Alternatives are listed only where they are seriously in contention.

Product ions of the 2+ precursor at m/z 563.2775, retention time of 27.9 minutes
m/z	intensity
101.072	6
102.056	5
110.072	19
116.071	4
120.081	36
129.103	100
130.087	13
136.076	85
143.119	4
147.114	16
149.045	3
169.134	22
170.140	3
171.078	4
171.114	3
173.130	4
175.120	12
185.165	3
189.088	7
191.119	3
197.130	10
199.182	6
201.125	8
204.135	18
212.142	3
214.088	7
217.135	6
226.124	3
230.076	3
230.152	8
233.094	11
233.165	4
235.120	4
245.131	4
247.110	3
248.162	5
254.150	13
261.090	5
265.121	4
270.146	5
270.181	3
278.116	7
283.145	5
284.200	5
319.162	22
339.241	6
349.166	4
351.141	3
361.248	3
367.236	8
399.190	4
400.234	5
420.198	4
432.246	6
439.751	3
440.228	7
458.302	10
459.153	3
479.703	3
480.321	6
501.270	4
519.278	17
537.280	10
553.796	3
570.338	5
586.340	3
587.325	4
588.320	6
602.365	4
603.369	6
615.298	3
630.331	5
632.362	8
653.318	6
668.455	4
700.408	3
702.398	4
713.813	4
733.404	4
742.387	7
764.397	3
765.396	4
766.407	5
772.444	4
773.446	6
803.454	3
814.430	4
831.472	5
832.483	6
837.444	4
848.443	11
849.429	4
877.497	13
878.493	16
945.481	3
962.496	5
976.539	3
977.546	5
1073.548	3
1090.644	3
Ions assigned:
  147.114 y1 +K
  204.135 y2 +G
  319.162 y3 +N[+0.9840]
  432.246 y4 +L
  519.278 y5 +S
  632.362 y6 +I
  733.404 y7 +T
  848.443 y8 +D
  962.496 y9 +N
  278.116 b2 +YN
  129.103 y1-H2O
  130.087 y1-NH3
  501.270 y5-H2O
  261.090 b2-NH3
  136.076 immonium Y
Proposed sequence: YNDTISLN[+0.9840]GK
Assignment confidence: confident
Mass error: +4.9 ppm
Share of listed intensity explained: 39%
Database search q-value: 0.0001
Protein: Pentamidine resistance factor, mitochondrial (PNT1, P38969)
Residues: 386-395
Neutral mass: 1124.540 Da

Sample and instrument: Sample from Saccharomyces cerevisiae. Conditions of this sample: material: mitochondria; genotype: fmp40 deletion; method: Orbitrap Exploris 480, DDA positive mode. The protein sample was treated with trypsin for digestion. Fragmentation by HCD.